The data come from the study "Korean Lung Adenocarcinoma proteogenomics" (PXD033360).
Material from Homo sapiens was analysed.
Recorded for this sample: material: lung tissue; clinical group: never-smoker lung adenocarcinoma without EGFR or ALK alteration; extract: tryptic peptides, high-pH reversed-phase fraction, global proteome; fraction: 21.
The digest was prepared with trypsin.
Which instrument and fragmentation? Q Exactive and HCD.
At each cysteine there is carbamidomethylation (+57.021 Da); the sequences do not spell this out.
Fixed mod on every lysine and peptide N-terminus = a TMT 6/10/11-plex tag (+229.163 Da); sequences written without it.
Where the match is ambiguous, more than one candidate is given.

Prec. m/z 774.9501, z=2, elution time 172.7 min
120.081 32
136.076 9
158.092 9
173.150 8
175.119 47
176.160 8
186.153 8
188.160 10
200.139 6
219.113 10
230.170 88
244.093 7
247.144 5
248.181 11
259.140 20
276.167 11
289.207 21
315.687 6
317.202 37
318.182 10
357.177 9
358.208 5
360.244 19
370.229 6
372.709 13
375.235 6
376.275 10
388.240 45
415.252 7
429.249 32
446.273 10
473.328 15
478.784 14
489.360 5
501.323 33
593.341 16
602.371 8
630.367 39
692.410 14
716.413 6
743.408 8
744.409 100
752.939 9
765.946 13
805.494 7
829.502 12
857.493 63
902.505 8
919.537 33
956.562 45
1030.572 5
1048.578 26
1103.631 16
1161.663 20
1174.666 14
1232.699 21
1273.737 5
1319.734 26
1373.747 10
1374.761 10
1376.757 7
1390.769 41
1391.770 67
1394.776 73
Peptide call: SALENIVFAVTR
ID confidence: very high
PTMs: only the fixed ones | Molecular formula: C67[13C]4H118N17[15N]O20 | Explained intensity: 72% | Protein match: All trans-polyprenyl-diphosphate synthase PDSS2 (PDSS2, Q86YH6) | Location: 386-397 | Order taken from the database: none
Interpreted peaks: 744.409: b5; 230.170: whole tag; 857.493: b6; 175.119: y1; 956.562: b7; 388.240: b2; 630.367: b4; 317.202: b1; 501.323: b3; 919.537: y8; 429.249: y4-17; 120.081: immonium F; 1048.578: y9; 1232.699: y11; 289.207: a1; 1161.663: y10; 259.140: y2-17; 360.244: a2; 593.341: y5; 1103.631: b8; 473.328: a3; 692.410: y6; 1174.666: b9; 765.946: precursor-18^2; 829.502: a6; 276.167: y2; 446.273: y4; 318.182: int VFA; 219.113: int FA; 357.177: int LEN; 158.092: y1-17; 602.371: a4; 902.505: y8-17; 805.494: y7; 244.093: int EN; 716.413: a5; 375.235: y3; 370.229: b2-18; 247.144: int VF; 358.208: y3-17; 1273.737: b10; 1030.572: y9-18